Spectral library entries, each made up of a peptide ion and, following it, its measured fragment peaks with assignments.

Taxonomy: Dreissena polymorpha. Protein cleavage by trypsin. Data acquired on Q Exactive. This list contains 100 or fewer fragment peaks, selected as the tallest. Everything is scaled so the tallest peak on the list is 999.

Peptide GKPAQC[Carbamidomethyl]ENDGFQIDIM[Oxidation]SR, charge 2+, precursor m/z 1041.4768
169.097 184 b2-NH3+
175.118 506 y1+
186.122 107 b2+
204.086 122
226.118 169
272.069 95
297.155 524 int PAQ
325.185 102
345.181 125
345.218 107
372.225 999
402.245 407
409.186 137 y3+
458.273 376 y4-CH4SO+
485.305 139
522.271 344 y4+
573.298 120 y5-CH4SO+
637.297 546 y5+
664.339 533
743.591 111
750.380 203 y6+
764.362 115
815.306 176
878.432 169 y7+
916.917 186 y16-CH4SO++
917.411 346 y16-CH4SO++ iso1
948.918 338 y16++
949.410 473
989.450 121
1009.474 359 p-CH4SO++
1018.525 515 y9-CH4SO+
1024.470 285
1055.605 186
1082.532 381 y9+
1133.559 153 y10-CH4SO+
1147.446 143
1197.555 143 y10+
1247.599 187 y11-CH4SO+
1311.609 131 y11+
1376.619 154
1536.685 181
1537.684 352
1601.651 169
Posterior probability: 99%

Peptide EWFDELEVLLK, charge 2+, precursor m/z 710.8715
102.055 57 a1+
107.049 46
110.071 108
120.081 999 Imm-F
127.087 36
128.107 49
129.102 302 y1-H2O+
130.065 154
130.086 160 y1-NH3+
132.081 58
136.075 307
141.103 31
143.118 54
147.113 255 y1+
157.061 272
157.133 89
159.078 38
159.092 145 Imm-W
170.063 27
171.113 47
175.119 160
183.113 39
183.150 33
185.129 58
187.070 53
187.087 58
197.128 47
201.122 87
215.139 35
221.189 138
226.154 33
228.132 29
229.119 102
231.097 43
235.107 49
238.215 31
242.150 60
242.187 33 y2-H2O+
243.134 113
244.165 226
245.077 47
245.130 39
254.148 32
258.110 38
258.144 31
260.196 133 y2+
261.157 33
263.103 97
270.122 212
280.109 48
288.135 323 a2+
298.117 203 b2-H2O+
300.156 47
301.188 219
311.172 29
316.129 50 b2+
332.165 180
342.201 153 int LEV
357.174 42
373.280 164 y3+
374.134 30 int FDE-H2O
392.145 44 int FDE
432.226 149
441.768 37
445.247 29
453.236 31
459.212 29
460.222 31
472.349 97 y4+
487.206 103 int DELE
515.307 30
533.277 154
534.274 35
573.306 49
586.268 45
601.389 110 y5+
632.338 184
699.347 38
703.382 406
705.369 32
714.480 123 y6+
729.398 53
733.348 31
802.445 188
843.515 108 y7+
844.424 136
845.417 45
864.486 33
873.490 57
957.502 114
958.544 275 y8+
988.510 144
1059.552 155
1105.615 244 y9+
Posterior probability: 99%

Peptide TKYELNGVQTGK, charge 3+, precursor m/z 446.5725
101.071 123 Imm-Q
101.108 28 Imm-K
102.055 45 Imm-E
120.081 89
129.102 999 y1-H2O+
130.086 115 y1-NH3+
136.075 414 Imm-Y
147.112 204 y1+
157.096 35 int GV
172.071 35 int NG
184.107 31
185.090 26
186.123 128 y2-H2O+
204.134 325 y2+
212.103 50
212.138 104 b2-H2O+
213.085 29
213.860 120
226.118 136
230.150 151 b2+
265.116 117 int YE-CO
271.137 31 int NGV
285.156 38 int LNG
287.134 37 int QTG
287.169 29 y3-H2O+
293.111 214 int YE
303.143 27
305.181 383 y3+
339.202 103
359.026 48
360.027 203
361.025 85
375.199 31
393.211 36 b3+
397.218 28
398.199 45
406.195 27 int YEL
415.229 309 y4-H2O+
416.213 535 y4-NH3+
433.238 279 y4+
449.201 107
504.240 33 b4-H2O+
522.252 128 b4+
532.306 46 y5+
562.280 41
589.326 272 y6+
599.319 29
631.303 36
635.336 32 b5+
668.340 36
686.349 36 y7-NH3+
703.371 101 y7+
Posterior probability: 99%

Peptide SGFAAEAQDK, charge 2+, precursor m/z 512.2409
84.081 50 Imm-K-NH3
86.097 51
101.071 25 Imm-Q
110.071 12
117.066 33 a2+
120.081 999 Imm-F
129.102 83 y1-H2O+
130.086 23 y1-NH3+
143.082 37 int AA
145.061 58 b2+
147.113 38 y1+
175.119 24
177.102 40 int GF-CO
191.118 72 int FA-CO
200.103 14 int AQ
201.087 42 int AE
205.097 28 int GF
219.113 58 int FA
244.094 11 int QD
247.106 28
262.140 98 y2+
272.124 49 int AAE
289.152 10
292.129 161 b3+
311.133 13
315.129 29 int AQD
318.143 14
343.162 26 int AAEA
363.165 36 b4+
372.187 41 y3-H2O+
373.168 50 y3-NH3+
390.196 35 y3+
461.235 151 y4+
572.264 32 y5-H2O+
590.277 91 y5+
661.315 247 y6+
732.352 260 y7+
879.425 14 y8+
Posterior probability: 99%

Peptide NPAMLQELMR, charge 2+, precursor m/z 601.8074
84.045 139 Imm-E-H2O
84.081 143
86.097 804 Imm-L/I
101.071 169 Imm-Q
102.055 63 Imm-E
104.053 87 Imm-M
110.071 138
115.086 24
120.081 280
127.087 72
129.102 321
130.065 69
130.086 69
132.081 65
133.043 33
136.076 156
141.102 88
143.118 134
147.113 103
155.081 54
157.097 60
158.093 73 y1-NH3+
159.077 25
159.091 686
169.097 107
170.060 54
171.112 88
173.128 29
175.119 210 y1+
184.108 54 a2+
187.088 24
187.144 999
191.118 54
195.076 164 b2-NH3+
199.109 24
199.180 84
201.123 105
212.103 285 b2+
215.116 26
215.138 171
217.136 28
223.107 25
224.102 55
226.118 29
227.102 129
227.175 26
228.134 25
229.117 24
230.128 72
232.140 329
240.134 25
242.150 22
246.181 178
249.087 210
258.121 64
262.118 124
265.129 55 b3-H2O+
266.111 162 b3-NH3+
283.139 147 b3+
298.178 28
306.159 62 y2+
326.170 160
338.115 51
347.167 81
358.145 30
387.167 95
419.242 100 y3+
446.236 23
472.276 462
486.729 184
503.256 208
524.269 30
548.285 142 y4+
581.783 46
585.296 70
610.290 189
614.287 28
632.300 155
644.320 24
652.835 117
658.331 25 y5-H2O+
659.329 50
666.830 65
676.346 281 y5+
686.332 25
695.339 282
714.343 22
718.404 26
727.275 28
732.358 157
738.394 29
744.331 24
788.386 84
789.428 323 y6+
795.439 53
803.393 279
904.485 58
920.468 495 y7+
989.476 249
991.507 239 y8+
Posterior probability: 99%